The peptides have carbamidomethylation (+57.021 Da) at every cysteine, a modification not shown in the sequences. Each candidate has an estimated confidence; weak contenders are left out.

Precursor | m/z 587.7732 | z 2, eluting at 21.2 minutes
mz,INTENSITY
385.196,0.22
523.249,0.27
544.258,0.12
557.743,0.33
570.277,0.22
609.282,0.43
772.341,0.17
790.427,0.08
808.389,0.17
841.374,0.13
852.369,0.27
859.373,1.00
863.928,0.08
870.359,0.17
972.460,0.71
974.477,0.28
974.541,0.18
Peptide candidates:
1) AMLSYSSGSSGK: probable, 90%
PTMs: none; Molecular formula: C48H79N13O19S; Calculated monoisotopic mass: 1173.5336 Da; Backbone bonds with an ion: 4 of 11; From protein: Phosphate acetyltransferase (SAMN05444388_10446, A0A1M5M4L0); Location: 571-582; Taxon: Flavobacterium johnsoniae
What each peak is: 385.196 is b4-H2O, 609.282 is y7, 772.341 is y8, 841.374 is y9-H2O, 859.373 is y9, 972.460 is y10

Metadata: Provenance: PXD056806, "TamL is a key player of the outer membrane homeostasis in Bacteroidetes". The material is from Flavobacterium johnsoniae. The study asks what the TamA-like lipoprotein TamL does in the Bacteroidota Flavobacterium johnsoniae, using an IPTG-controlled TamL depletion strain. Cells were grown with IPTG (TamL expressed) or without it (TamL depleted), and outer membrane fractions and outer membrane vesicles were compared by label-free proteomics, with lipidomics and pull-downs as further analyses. The sample: medium: CYE medium. Cleaved with trypsin. Source instrument: timsTOF Pro.